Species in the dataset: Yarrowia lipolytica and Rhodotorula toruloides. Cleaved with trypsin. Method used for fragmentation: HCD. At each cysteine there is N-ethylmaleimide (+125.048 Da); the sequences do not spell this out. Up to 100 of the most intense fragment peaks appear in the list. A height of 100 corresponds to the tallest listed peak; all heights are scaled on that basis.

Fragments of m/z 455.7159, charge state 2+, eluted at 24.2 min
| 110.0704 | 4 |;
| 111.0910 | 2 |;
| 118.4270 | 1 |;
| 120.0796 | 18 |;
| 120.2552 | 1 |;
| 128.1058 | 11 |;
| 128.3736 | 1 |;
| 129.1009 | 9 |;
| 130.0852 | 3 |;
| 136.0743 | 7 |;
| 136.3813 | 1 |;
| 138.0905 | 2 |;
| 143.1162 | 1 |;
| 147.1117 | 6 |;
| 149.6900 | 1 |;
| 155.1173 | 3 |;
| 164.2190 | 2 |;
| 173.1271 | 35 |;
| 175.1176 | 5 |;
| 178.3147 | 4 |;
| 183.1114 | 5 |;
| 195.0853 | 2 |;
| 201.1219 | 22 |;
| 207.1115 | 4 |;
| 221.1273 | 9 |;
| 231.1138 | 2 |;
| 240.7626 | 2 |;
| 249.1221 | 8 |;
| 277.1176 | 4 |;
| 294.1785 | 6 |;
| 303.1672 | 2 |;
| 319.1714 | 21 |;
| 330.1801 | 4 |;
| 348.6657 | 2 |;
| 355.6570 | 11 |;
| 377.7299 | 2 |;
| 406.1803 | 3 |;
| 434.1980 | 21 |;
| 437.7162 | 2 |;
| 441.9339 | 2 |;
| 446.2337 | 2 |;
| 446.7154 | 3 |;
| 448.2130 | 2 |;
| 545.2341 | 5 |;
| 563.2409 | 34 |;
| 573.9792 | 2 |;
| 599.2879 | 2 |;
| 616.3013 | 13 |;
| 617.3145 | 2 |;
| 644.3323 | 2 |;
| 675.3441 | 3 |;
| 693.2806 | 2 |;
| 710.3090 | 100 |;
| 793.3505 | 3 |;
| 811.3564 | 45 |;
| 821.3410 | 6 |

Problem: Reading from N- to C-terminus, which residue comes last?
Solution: Residue: arginine (R).

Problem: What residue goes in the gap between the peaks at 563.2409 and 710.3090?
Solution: It works out to 147.0681, which fits phenylalanine (F) (residue mass 147.0684).

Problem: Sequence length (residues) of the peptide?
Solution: It has 8 residues.

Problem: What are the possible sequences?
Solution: VTFEDGSR (confidence 99%)

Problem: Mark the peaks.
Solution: Imm-F 120.0796, a2 173.1271, y1 175.1176, b2-18 183.1114, b2 201.1219, internal-TF-28 221.1273, internal-TF-18 231.1138, internal-TF 249.1221, internal-FE 277.1176, y3 319.1714, b3-18 330.1801, y6^2 355.6570, y7^2 406.1803, y4 434.1980, y5-18 545.2341, y5 563.2409, y6-17 693.2806, y6 710.3090, y7-18 793.3505, y7 811.3564

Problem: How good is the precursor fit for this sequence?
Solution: From the calculated m/z, 455.7169, an error of -2.2 ppm follows.